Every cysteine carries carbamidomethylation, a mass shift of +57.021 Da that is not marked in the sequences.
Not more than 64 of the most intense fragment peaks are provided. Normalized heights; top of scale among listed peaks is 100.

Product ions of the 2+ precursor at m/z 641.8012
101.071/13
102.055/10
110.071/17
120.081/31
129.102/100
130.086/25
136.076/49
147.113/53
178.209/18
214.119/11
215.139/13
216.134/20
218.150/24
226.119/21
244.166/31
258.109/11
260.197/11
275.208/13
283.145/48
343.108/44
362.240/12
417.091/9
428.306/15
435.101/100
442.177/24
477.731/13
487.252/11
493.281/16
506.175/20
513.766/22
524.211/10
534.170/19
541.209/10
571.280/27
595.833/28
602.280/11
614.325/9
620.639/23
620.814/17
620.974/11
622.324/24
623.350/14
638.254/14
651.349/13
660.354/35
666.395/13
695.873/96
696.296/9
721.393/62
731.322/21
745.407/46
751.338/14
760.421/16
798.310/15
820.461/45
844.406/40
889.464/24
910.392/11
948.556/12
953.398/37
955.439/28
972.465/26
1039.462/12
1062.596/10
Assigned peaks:
mz,ion
147.113,y1
244.166,y2
487.252,y4
602.280,y5
731.322,y6
844.406,y7
972.465,y8
910.392,b7
129.102,y1-H2O
130.086,y1-NH3
955.439,y8-NH3
477.731,y8-H2O++
283.145,a2
101.071,imm. Q
102.055,imm. E
120.081,imm. F
136.076,imm. Y
Assignment: YFQLEN(deam)NEPK
ID confidence: fairly confident, 90%
Could also be: YFQLENN(deam)EPK (doubtful, 5%)
These differ only in where the modification sits.
PTMs: deamidation on N6
Molecular formula: C58H83N13O20
Monoisotopic mass: 1281.5877 Da
Precursor error: +0.1 ppm
Neutral mass: 1281.588 Da

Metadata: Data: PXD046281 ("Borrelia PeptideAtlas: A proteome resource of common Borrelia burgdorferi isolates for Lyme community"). organism=Borreliella burgdorferi. The sample: run type: fraction series; strain: B31-5A4; extract: total proteome, high pH reversed-phase fractionation; fraction: fraction 7.